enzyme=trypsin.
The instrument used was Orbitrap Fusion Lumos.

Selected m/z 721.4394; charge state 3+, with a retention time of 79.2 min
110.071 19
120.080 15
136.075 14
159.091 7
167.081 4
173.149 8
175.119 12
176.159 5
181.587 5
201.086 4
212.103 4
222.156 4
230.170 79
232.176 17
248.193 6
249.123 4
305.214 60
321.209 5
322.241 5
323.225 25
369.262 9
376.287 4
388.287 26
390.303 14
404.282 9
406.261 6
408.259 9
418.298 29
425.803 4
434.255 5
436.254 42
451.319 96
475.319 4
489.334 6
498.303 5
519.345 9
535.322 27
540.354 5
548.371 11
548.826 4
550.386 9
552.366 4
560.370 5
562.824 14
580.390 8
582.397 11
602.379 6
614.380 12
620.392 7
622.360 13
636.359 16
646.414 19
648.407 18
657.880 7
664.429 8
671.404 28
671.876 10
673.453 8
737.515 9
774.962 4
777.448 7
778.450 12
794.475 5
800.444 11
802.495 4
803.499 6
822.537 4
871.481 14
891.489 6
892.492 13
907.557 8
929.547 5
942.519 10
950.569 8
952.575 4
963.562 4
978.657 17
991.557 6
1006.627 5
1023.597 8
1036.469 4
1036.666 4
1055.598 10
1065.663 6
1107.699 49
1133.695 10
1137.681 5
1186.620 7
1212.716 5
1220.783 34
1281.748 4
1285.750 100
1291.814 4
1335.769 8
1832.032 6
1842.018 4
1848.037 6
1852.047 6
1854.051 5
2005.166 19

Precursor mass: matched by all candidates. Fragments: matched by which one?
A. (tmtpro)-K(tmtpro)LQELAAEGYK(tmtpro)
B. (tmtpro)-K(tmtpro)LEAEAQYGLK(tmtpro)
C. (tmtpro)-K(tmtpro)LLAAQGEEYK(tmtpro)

Option A: (tmtpro)-K(tmtpro)LQELAAEGYK(tmtpro). Count the b and y ions that match: 16 for A, 4 for B and 6 for C.

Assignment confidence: almost certain, 99%
Explained peaks:
mz,ion
136.075,imm. Y
305.214,cleaved tag
369.262,b1(2+)
425.803,b2(2+)
451.319,y1
602.379,b5-17(2+)
614.380,y2
646.414,b6(2+)
671.404,y3
737.515,b1
774.962,b9(2+)
800.444,y4
871.481,y5
942.519,y6
978.657,b3
1055.598,y7
1107.699,b4
1220.783,b5
1291.814,b6